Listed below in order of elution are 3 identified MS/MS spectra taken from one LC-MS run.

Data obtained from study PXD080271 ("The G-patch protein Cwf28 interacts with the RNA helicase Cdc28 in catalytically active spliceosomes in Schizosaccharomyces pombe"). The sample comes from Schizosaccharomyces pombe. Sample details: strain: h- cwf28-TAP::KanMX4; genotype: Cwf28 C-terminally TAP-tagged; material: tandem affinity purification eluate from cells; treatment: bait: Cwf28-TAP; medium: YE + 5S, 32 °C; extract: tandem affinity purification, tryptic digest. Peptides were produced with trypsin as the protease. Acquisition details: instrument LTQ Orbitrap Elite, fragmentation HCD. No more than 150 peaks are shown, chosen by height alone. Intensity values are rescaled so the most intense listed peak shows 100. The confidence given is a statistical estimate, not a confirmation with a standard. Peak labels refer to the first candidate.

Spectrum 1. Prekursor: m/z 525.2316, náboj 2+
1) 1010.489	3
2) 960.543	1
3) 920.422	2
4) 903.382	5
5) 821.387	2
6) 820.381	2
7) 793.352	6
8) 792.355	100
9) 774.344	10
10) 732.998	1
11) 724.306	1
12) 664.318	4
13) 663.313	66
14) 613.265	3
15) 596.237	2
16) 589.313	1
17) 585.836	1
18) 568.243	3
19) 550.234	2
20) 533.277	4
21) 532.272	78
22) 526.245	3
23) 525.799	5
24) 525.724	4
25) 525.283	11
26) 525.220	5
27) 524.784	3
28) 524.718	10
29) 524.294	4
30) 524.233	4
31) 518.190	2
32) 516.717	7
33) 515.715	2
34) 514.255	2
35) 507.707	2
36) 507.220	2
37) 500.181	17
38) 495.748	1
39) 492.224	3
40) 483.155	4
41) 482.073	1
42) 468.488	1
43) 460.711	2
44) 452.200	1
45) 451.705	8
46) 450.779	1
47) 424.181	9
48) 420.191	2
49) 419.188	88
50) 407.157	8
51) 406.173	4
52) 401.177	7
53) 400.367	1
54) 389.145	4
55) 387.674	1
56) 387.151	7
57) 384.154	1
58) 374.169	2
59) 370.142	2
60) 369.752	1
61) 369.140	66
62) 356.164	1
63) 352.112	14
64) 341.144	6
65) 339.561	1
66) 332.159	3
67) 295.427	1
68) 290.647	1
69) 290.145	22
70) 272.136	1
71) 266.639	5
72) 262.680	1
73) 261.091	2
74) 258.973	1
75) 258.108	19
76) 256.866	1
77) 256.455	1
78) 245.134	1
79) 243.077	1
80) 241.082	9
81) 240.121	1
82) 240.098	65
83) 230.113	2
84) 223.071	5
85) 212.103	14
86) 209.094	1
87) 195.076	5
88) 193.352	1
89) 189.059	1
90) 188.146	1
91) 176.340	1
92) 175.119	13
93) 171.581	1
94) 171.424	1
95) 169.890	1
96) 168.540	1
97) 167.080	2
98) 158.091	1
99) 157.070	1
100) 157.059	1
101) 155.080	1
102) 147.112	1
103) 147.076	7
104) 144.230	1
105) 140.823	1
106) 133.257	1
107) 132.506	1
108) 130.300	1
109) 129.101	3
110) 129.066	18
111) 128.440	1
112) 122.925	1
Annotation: 792.355 y6, 419.188 y3, 532.272 y4, 369.140 b3-H2O, 663.313 y5, 240.098 b2-H2O, 290.145 y2, 258.108 b2, 500.181 b4-H2O, 175.119 y1, 774.344 y6-H2O, 241.082 b2-NH3, 451.705 y7-H2O 2+, 387.151 b3, 401.177 y3-H2O, 516.717 precursor-NH3 2+, 793.352 y6 13C, 903.382 y7-NH3, 266.639 y4 2+, 664.318 y5 13C, 533.277 y4 13C, 613.265 b5-H2O, 332.159 y5 2+, 420.191 y3 13C, 460.711 y7 2+, 261.091 EM internal, 230.113 a2, 370.142 b3-H2O 13C, 518.190 b4, 387.674 y6-H2O 2+, 452.200 y7-NH3 2+, 245.134 MI internal, 158.091 y1-NH3, 272.136 y2-H2O
Rank 1: EQEMIEDR
Confidence: secure
Monoisotopic mass: 1048.4495 Da | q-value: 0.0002 | Protein match: Uncharacterized J domain-containing protein C4H3.01 (SPAC4H3.01, Q10209) | Order taken from the database: none

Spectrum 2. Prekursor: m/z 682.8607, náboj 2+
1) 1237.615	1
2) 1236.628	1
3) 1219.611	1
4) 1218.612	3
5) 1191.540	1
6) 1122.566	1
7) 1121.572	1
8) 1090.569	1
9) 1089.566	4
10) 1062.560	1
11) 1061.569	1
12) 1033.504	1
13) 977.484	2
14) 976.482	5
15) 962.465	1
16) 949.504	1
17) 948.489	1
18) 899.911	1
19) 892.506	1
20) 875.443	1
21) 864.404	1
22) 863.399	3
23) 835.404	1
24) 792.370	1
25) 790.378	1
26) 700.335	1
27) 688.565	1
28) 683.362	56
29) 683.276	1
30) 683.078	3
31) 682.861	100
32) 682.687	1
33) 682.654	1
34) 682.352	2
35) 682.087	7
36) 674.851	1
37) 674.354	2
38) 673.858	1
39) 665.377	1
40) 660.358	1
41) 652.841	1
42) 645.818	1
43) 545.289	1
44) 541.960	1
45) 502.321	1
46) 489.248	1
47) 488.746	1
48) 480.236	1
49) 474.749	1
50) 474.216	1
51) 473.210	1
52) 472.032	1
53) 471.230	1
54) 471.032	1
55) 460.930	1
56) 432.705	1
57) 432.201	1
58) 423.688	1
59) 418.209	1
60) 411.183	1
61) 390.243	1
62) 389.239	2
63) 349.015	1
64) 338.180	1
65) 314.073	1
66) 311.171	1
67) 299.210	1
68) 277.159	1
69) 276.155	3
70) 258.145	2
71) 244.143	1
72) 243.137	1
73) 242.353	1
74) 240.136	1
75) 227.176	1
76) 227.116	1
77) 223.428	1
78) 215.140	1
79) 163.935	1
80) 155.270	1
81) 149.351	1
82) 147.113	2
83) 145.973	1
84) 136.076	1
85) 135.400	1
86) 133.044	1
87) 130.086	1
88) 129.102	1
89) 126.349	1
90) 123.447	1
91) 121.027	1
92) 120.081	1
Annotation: 682.861 precursor 2+, 683.362 precursor 2+ 13C, 976.482 b8, 1089.566 b9, 863.399 b7, 1218.612 b10, 276.155 y2, 147.113 y1, 389.239 y3, 258.145 y2-H2O, 674.354 precursor-NH3 2+, 977.484 b8 13C, 1219.611 b10 13C, 129.102 y1-H2O, 700.335 b6, 1090.569 b9 13C, 488.746 b8 2+, 502.321 y4, 673.858 precursor-H2O 2+, 136.076 Y immonium, 864.404 b7 13C, 130.086 y1-NH3, 473.210 b4, 432.201 b7 2+, 674.851 precursor-NH3 2+ 13C, 489.248 b8 2+ 13C, 892.506 y7, 1121.572 y9, 1061.569 a9, 948.489 a8, 227.116 b2-NH3, 545.289 b9 2+, 480.236 b8-NH3 2+, 665.377 y5, 390.243 y3 13C, 1122.566 y9 13C, 835.404 a7, 474.216 b4 13C, 432.705 b7 2+ 13C, 227.176 LL internal, 423.688 b7-NH3 2+, 277.159 y2 13C
Rank 1: SRNDNLYLLEK
Confidence: secure
Monoisotopic mass: 1363.7096 Da | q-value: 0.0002 | Protein match: Pre-mRNA-splicing factor cwf7 (cwf7, Q9USV3) | Order taken from the database: S1-R2, N3-D4, N5-L6

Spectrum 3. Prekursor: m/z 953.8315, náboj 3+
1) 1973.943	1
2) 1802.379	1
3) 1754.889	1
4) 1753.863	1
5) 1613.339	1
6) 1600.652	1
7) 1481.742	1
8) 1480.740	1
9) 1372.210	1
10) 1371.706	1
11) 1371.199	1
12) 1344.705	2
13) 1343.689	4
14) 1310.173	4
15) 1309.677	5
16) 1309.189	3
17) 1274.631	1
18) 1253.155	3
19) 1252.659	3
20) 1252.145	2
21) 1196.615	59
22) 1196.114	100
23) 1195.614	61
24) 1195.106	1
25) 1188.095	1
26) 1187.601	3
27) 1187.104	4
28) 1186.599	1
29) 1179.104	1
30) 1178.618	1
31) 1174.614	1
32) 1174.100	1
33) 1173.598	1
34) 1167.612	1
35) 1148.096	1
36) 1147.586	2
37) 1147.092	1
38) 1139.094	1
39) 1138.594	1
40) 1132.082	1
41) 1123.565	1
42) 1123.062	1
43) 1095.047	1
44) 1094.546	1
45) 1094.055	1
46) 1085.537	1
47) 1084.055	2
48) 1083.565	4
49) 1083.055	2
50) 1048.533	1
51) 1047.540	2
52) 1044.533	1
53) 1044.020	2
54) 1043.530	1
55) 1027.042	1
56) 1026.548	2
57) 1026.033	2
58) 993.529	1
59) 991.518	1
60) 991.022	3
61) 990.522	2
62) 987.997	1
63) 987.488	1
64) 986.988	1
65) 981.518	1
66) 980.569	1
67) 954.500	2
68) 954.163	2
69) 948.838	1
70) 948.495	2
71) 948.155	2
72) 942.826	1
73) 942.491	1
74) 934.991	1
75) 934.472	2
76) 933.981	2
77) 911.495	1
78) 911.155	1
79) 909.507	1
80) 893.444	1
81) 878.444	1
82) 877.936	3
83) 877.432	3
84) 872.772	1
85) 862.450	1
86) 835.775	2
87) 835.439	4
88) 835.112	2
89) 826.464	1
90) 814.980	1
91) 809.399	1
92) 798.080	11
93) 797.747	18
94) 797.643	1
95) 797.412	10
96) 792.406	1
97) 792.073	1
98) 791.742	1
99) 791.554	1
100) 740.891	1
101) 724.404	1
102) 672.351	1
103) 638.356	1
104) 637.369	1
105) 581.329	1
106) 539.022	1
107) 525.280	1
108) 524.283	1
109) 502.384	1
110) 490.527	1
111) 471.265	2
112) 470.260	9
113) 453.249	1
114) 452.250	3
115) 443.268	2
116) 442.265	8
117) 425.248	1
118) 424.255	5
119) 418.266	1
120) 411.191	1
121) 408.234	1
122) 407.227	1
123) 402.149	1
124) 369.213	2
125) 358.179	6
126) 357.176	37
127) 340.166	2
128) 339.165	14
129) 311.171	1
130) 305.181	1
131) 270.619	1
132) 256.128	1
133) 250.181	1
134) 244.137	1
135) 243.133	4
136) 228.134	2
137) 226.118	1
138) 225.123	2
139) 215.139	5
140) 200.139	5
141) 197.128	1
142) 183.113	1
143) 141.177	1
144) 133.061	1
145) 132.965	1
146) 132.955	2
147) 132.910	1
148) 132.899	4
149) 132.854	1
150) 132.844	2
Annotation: 1196.114 y21 2+ 13C, 1195.614 y21 2+, 1196.615 y21 2+ 13C2, 357.176 b3, 339.165 b3-H2O, 470.260 b4, 442.265 a4, 358.179 b3 13C, 215.139 a2, 200.139 IN-CO internal, 1083.565 y19 2+ 13C, 1343.689 y12, 243.133 b2, 835.439 y22 3+ 13C, 1187.104 y21-NH3 2+, 1187.601 y21-NH3 2+ 13C, 1309.189 y23 2+, 877.936 y15 2+ 13C, 991.022 y17 2+ 13C, 877.432 y15 2+, 452.250 b4-H2O, 1083.055 y19 2+, 225.123 b2-H2O, 228.134 IN internal, 340.166 b3-H2O 13C, 1252.145 y22 2+, 835.775 y22 3+ 13C2, 471.265 b4 13C, 948.495 precursor-NH3 3+ 13C, 933.981 y16 2+, 835.112 y22 3+, 948.155 precursor-NH3 3+, 990.522 y17 2+, 443.268 a4 13C, 1026.033 y18 2+, 637.369 PQNALI internal, 1188.095 y21-NH3 2+ 13C2, 305.181 y3, 672.351 y12 2+, 878.444 y15 2+ 13C2, 1753.863 y15, 1186.599 y21-H2O 2+, 524.283 PQNAL internal, 1481.742 y13 13C, 418.266 y4, 1480.740 y13, 1147.092 y20 2+, 226.118 PQ internal, 909.507 y8, 993.529 b9, 581.329 y5, 453.249 b4-H2O 13C, 991.518 y17 2+ 13C2, 862.450 b8-H2O, 244.137 b2 13C, 948.838 precursor-NH3 3+ 13C2, 981.518 y17-H2O 2+
Rank 1: EINIPQNALISWHPEHANTLYITGK
Confidence: probable
Monoisotopic mass: 2858.4715 Da | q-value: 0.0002 | Protein match: Elongator complex protein 1 (elp1, O59704) | Order taken from the database: E1-I2, S11-W12, P14-A17, N18-L20, T23-K25